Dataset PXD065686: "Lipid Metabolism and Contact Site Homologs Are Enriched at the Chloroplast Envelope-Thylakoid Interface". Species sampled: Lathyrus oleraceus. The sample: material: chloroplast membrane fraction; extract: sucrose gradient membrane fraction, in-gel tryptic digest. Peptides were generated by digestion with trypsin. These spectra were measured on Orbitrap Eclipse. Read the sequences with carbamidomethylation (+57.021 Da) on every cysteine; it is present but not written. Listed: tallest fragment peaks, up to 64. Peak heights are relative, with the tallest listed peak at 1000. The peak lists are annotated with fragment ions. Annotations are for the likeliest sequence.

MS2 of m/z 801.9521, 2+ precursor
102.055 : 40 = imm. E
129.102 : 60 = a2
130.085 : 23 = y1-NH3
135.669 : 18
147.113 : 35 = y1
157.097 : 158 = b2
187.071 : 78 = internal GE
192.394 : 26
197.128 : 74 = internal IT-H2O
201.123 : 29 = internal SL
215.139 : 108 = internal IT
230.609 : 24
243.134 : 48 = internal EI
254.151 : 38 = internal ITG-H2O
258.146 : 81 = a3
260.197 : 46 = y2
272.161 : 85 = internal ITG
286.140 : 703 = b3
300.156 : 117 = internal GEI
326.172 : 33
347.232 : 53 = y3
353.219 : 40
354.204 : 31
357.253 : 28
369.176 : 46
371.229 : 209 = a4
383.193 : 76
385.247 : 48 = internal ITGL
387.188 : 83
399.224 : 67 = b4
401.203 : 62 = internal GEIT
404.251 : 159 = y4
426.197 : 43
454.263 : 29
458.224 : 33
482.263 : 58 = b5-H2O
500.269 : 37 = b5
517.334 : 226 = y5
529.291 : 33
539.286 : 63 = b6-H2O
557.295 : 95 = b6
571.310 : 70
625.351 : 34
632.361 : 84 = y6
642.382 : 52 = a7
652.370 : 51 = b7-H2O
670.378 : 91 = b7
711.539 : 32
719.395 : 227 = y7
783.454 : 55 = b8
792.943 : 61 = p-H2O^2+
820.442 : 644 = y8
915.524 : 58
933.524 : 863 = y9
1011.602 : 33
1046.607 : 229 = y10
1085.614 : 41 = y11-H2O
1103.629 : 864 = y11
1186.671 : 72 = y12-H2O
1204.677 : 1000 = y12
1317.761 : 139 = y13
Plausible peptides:
1) VGEITGLLTSDLGSLK	0.99
Monoisotopic mass: 1601.8876 Da | Error: +1.3 ppm | Bonds covered: 14 of 15 | From protein: ABC transporter B member 28 (KIW84_013051, A0A9D5GX69) | Residues: 204-219 | Order not shown by the fragments: V1-G2